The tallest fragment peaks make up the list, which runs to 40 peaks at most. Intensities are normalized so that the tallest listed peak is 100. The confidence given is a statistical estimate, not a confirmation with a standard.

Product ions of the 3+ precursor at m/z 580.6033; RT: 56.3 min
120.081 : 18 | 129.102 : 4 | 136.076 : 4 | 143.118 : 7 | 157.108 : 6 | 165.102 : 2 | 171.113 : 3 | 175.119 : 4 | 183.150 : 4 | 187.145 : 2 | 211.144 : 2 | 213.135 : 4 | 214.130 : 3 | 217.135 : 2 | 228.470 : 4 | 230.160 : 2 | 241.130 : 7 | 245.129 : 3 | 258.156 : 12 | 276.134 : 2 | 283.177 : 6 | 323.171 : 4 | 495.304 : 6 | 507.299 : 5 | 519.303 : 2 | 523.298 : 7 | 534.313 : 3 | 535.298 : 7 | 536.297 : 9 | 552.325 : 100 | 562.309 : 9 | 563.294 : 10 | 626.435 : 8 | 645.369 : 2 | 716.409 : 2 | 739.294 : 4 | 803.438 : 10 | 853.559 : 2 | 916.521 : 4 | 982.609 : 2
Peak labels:
120.08: imm F
129.10: y1-H2O
136.08: imm Y
739.29: y7
Candidate sequences:
1) SKGYGFITFSDSECAK: 60%
Observed mass: 1738.788 Da

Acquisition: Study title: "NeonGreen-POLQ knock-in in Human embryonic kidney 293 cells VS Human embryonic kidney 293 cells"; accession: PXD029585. Sample: Homo sapiens. Sample details: strain: HEK-293T; material: nuclear extract; extract: mNeonGreen-Trap immunoprecipitation. The digest was prepared with trypsin. Acquisition details: instrument Orbitrap Exploris 480, fragmentation HCD.